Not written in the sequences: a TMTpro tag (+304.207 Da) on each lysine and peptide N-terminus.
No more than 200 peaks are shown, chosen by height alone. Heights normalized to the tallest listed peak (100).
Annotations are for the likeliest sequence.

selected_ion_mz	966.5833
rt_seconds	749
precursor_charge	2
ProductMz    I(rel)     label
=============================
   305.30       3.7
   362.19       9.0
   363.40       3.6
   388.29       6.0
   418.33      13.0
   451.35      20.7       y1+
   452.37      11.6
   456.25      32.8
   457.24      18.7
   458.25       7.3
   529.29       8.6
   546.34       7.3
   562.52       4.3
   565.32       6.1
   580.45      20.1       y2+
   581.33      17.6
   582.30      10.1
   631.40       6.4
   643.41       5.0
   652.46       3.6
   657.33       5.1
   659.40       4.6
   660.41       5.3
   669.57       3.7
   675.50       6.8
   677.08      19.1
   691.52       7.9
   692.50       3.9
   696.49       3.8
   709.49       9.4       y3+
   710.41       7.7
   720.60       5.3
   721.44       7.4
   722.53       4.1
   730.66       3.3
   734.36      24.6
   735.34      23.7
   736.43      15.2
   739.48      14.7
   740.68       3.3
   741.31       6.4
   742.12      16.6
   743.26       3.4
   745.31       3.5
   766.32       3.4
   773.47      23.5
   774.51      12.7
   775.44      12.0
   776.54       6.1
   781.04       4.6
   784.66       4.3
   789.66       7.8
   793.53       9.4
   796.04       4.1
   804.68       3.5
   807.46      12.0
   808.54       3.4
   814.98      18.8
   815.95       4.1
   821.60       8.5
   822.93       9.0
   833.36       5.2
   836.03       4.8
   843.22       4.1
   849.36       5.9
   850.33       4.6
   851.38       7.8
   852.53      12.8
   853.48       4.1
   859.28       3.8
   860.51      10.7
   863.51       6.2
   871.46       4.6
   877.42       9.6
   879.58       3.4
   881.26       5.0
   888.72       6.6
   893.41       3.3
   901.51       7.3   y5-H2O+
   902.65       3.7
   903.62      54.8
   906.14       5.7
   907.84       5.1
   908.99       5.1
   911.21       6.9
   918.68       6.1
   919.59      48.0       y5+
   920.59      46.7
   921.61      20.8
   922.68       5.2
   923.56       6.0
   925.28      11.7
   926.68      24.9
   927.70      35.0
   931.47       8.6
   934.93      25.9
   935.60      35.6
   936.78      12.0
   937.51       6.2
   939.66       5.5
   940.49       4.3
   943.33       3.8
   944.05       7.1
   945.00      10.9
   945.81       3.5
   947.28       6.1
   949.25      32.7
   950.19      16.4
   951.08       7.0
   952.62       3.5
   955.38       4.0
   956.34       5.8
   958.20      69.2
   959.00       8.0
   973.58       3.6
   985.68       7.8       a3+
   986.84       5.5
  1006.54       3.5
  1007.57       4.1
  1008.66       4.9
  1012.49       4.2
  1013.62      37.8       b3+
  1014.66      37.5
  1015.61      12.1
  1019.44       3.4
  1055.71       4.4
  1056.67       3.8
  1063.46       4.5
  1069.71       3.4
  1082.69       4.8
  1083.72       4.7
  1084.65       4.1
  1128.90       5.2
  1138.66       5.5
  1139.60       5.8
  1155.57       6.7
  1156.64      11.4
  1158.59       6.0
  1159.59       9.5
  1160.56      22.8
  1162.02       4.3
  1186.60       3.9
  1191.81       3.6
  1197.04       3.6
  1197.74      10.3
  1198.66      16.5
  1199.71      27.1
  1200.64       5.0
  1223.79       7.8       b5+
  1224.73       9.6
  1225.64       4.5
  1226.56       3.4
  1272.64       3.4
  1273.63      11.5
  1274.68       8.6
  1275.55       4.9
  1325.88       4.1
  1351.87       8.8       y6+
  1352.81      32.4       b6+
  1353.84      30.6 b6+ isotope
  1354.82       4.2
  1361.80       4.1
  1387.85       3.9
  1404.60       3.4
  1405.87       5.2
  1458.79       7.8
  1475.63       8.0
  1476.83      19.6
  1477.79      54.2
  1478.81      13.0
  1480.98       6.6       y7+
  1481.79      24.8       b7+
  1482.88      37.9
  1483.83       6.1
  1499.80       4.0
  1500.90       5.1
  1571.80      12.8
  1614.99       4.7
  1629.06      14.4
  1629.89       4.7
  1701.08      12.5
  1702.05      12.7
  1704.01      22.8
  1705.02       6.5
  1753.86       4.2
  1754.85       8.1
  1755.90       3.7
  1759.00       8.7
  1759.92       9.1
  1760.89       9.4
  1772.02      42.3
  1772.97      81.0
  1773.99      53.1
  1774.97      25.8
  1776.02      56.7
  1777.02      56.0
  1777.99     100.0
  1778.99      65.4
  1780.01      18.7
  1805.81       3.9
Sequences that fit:
1) FEKPLEEK 0.90
Modifications: only the fixed ones; Elemental formula: C71[13C]21H149N13[15N]6O24; Monoisotopic mass: 1931.1549 Da; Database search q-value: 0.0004; Organism: Homo sapiens; Residues whose order the peaks leave open: P4-L5

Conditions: The sample is from Homo sapiens. Sample conditions: strain: HEK293T; material: cultured cells; extract: AHA-labelled newly synthesized proteins, streptavidin enrichment. Enzyme used for proteolysis: trypsin. Precursors were fragmented using CID; instrument: Orbitrap Fusion Lumos. Fragment tolerance: 0.5 m/z.